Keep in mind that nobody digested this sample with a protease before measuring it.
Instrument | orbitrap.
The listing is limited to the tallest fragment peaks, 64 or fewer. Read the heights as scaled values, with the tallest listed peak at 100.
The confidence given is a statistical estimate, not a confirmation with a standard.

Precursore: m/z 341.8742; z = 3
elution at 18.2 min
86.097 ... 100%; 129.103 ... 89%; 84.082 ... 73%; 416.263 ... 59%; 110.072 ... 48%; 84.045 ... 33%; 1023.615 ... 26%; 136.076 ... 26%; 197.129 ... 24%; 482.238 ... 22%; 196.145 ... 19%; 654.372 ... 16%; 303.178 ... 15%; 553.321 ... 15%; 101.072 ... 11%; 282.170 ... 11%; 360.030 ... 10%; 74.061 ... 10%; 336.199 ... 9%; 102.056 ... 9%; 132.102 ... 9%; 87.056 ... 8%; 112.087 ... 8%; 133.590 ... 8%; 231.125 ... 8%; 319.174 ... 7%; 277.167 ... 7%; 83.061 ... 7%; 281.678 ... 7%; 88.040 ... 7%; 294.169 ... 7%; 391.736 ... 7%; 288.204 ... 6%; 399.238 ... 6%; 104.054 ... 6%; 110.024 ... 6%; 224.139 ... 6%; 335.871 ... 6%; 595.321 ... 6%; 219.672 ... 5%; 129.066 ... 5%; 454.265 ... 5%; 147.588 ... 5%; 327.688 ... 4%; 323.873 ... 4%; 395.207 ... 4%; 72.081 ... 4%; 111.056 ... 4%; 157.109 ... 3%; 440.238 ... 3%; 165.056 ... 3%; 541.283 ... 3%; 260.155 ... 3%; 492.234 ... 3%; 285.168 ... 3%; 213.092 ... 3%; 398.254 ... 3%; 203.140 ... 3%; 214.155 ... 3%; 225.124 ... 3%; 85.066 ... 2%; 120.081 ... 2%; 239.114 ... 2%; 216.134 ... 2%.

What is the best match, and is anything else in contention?
  QLKTHQRL: 0.99

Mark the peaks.
74.061 is immonium T | 84.045 is immonium Q-NH3 | 84.082 is immonium K-NH3 | 86.097 is immonium L/I | 101.072 is a1 | 110.072 is immonium H | 112.087 is immonium R-NH3 | 132.102 is y1 | 214.155 is a2 | 224.139 is b2-H2O | 225.124 is b2-NH3 | 277.167 is y4++ | 288.204 is y2 | 319.174 is y5-NH3++ | 327.688 is y5++ | 335.871 is parent-H2O+++ | 336.199 is parent-NH3+++ | 391.736 is y6++ | 398.254 is y3-H2O | 399.238 is y3-NH3 | 416.263 is y3 | 454.265 is b4-NH3 | 553.321 is y4 | 654.372 is y5 | 1023.615 is parent

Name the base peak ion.
Identity of m/z 86.097: immonium L/I - the immonium ion of leucine or isoleucine.

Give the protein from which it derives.
Zinc finger protein 367 (ZNF367, Q7RTV3), residues 211 to 218.

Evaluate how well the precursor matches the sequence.
m/z calculated: 341.8734. Resulting error: +2.2 ppm.